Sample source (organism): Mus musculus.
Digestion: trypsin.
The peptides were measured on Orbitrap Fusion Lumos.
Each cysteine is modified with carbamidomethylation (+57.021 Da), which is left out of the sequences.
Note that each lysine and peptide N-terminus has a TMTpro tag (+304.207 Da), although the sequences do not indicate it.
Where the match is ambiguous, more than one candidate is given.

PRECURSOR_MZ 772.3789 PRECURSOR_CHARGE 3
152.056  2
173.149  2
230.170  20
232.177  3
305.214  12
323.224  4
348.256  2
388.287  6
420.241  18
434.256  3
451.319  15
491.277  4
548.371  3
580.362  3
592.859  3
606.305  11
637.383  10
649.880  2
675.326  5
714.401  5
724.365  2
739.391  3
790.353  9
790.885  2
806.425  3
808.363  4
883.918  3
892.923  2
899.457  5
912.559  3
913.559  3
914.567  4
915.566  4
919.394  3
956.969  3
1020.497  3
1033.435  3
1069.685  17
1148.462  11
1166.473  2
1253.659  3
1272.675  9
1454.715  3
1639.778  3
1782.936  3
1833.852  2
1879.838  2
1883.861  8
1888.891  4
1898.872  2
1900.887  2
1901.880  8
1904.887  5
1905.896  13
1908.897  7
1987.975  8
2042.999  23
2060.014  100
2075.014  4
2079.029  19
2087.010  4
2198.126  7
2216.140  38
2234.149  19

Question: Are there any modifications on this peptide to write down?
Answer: Yes, phosphorylation on S4.

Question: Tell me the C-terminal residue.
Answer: Lysine [K].

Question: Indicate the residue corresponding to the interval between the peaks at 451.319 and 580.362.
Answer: The residue matching the gap of 129.043 is glutamate (E), residue mass 129.043.

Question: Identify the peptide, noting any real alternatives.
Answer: DADS(ph)DENDKGEK (confidence 0.99)

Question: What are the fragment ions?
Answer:
- cleaved tag, 305.214
- b1, 420.241
- y1, 451.319
- b2, 491.277
- y2, 580.362
- y5²⁺, 592.859
- b3, 606.305
- y3, 637.383
- y6²⁺, 649.880
- b4-H3PO4, 675.326
- y7²⁺, 714.401
- b5-H3PO4, 790.353
- b9-H3PO4²⁺, 790.885
- y9-H3PO4²⁺, 806.425
- b11-H3PO4²⁺, 883.918
- y11-H3PO4²⁺, 899.457
- b6-H3PO4, 919.394
- b7-H3PO4, 1033.435
- y4, 1069.685
- b8-H3PO4, 1148.462

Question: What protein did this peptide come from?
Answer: Pumilio homolog 1 (Pum1, Q80U78), residues 244 to 255.

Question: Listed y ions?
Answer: y1, y2, y3, y4, y5, y6 and y7.

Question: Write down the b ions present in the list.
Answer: b1, b2 and b3.

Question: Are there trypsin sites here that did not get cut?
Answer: The enzyme failed to cut after K9, giving a count of 1.